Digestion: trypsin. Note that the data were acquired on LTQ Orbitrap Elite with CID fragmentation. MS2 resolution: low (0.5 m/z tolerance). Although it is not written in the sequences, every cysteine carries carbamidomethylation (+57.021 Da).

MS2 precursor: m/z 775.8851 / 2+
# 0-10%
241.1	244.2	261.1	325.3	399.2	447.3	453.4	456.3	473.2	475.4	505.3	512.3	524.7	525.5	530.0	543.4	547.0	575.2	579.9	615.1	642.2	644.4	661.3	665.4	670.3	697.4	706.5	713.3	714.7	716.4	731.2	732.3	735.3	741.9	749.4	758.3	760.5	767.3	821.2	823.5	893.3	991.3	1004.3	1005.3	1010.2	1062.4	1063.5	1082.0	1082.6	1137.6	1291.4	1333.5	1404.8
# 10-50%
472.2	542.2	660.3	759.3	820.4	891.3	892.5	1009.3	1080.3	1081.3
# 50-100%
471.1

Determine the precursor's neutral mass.
Take the m/z, subtract 1.00728, multiply what remains by 2, and you get 1549.756 Da.

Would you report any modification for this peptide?
Nope.

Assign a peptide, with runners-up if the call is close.
SAEQMLADYAPLNK
Confidence: 0.99

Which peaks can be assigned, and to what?
261.1: y2 | 471.1: y4 | 472.2: y4 isotope | 530.0: b5-NH3 | 542.2: y5 | 543.4: y5 isotope | 547.0: b5 | 642.2: b6-H2O | 660.3: b6 | 661.3: b6 isotope | 713.3: b7-H2O | 731.2: b7 | 820.4: y7 | 821.2: y7 isotope | 891.3: y8 | 991.3: b9-H2O | 1009.3: b9 | 1010.2: b9 isotope | 1062.4: b10-H2O | 1080.3: b10

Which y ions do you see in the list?
y2, y4, y5, y7 and y8.

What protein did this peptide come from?
Ribosomal RNA small subunit methyltransferase C (rsmC, Q8X510), residues 120 to 133.